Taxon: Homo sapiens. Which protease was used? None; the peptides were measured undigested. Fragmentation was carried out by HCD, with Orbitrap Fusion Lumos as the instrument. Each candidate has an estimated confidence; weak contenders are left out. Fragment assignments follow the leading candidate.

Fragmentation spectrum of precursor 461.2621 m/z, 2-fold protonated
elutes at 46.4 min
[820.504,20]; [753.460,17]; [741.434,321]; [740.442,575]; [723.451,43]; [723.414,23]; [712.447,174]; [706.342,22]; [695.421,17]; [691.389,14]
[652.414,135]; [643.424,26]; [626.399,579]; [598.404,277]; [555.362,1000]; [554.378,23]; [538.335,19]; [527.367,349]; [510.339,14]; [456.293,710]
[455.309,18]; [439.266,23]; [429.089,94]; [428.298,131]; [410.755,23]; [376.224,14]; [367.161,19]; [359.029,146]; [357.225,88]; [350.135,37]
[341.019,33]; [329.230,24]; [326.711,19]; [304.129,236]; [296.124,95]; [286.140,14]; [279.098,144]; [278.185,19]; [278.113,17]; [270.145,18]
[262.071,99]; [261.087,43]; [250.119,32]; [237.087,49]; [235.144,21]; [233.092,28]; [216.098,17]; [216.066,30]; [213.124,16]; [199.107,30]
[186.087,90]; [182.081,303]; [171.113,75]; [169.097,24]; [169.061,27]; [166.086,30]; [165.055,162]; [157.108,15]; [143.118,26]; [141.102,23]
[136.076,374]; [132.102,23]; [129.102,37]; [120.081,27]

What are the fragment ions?
182.081 -> y1, 296.124 -> y2, 367.161 -> y3, 357.225 -> b3, 456.293 -> b4, 555.362 -> b5, 278.185 -> b5++, 626.399 -> b6, 740.442 -> b7, 278.113 -> y2-H2O, 279.098 -> y2-NH3, 350.135 -> y3-NH3, 439.266 -> b4-NH3, 538.335 -> b5-NH3, 723.414 -> b7-NH3, 329.230 -> a3, 428.298 -> a4, 527.367 -> a5, 598.404 -> a6, 712.447 -> a7, 143.118 -> int. VA-CO, 171.113 -> int. VA, 186.087 -> int. AN, 136.076 -> Y immonium

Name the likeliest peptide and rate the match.
1) RSIVVANY - firm, 99%
Likely interfering peptide: APTPARPVL (2+, m/z 461.28): 132.102 -> y1, 169.097 -> b2, 270.145 -> b3, 652.414 -> y6, 691.389 -> b7, 753.460 -> y7